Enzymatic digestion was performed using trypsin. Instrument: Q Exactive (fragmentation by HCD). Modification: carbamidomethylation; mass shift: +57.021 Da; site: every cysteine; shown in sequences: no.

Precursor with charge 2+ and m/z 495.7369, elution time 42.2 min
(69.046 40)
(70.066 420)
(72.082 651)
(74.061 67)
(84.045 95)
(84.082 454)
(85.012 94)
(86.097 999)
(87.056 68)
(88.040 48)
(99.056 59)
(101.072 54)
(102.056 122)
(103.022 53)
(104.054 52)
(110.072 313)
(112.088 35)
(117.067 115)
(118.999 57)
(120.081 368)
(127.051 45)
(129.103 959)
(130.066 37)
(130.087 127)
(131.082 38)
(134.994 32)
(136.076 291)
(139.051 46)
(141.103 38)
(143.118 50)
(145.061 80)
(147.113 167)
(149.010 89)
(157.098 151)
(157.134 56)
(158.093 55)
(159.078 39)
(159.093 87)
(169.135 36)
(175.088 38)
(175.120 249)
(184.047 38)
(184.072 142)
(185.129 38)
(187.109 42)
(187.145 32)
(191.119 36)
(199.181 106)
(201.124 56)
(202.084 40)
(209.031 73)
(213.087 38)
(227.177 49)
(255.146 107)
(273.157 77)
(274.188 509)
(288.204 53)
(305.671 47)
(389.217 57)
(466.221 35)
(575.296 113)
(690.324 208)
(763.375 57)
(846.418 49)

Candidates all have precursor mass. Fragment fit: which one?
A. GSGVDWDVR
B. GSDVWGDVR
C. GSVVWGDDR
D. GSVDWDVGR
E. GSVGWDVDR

GSGVDWDVR, candidate A.

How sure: 0.99
Labelled peaks:
  175.12 y1
  274.19 y2
  389.22 y3
  575.30 y4
  690.32 y5
  846.42 y7
  145.06 b2
  202.08 b3
  158.09 y1-NH3
  127.05 b2-H2O
  184.07 b3-H2O
  117.07 a2
  72.08 immonium V
  88.04 immonium D
  112.09 immonium R-NH3
  159.09 immonium W